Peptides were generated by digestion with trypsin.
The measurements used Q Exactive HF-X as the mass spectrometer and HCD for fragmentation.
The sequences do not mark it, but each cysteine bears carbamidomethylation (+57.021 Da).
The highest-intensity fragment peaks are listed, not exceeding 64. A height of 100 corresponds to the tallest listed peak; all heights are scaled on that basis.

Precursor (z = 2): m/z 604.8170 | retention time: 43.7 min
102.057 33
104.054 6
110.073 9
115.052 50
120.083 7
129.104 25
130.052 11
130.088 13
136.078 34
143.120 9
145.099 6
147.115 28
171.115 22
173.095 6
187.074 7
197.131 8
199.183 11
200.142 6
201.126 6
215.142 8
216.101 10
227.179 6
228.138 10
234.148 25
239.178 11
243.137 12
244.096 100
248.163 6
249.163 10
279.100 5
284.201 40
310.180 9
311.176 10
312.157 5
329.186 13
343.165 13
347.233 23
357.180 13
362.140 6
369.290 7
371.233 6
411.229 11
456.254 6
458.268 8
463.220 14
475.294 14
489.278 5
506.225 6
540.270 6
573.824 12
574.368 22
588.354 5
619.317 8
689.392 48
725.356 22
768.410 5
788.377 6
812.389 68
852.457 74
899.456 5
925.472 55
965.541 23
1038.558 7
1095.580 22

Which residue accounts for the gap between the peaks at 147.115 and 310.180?
gap=163.065; residue=tyrosine (Y); residue mass=163.063

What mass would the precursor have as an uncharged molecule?
Applying (m/z − 1.00728) × 2 yields 1207.619 Da.

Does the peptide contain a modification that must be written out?
Modifications to report: none.

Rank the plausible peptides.
1. LGIHEAFMYK (confidence 0.95)

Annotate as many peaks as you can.
y1 at 147.115, y2 at 310.180, y6 at 788.377, y7²⁺ at 463.220, b2 at 171.115, b3 at 284.201, b6²⁺ at 311.176, b7 at 768.410, b8 at 899.456, y1-H2O at 129.104, y1-NH3 at 130.088, a2 at 143.120, imm(E) at 102.057, imm(M) at 104.054, imm(H) at 110.073, imm(F) at 120.083, imm(Y) at 136.078
Apparently also in the isolation window: GGELYDVQLSK [z=2] - b2 at 115.052, y2 at 234.148, b3 at 244.096, y3 at 347.233, b4 at 357.180, y4 at 475.294, y6 at 689.392, y7 at 852.457, y8 at 965.541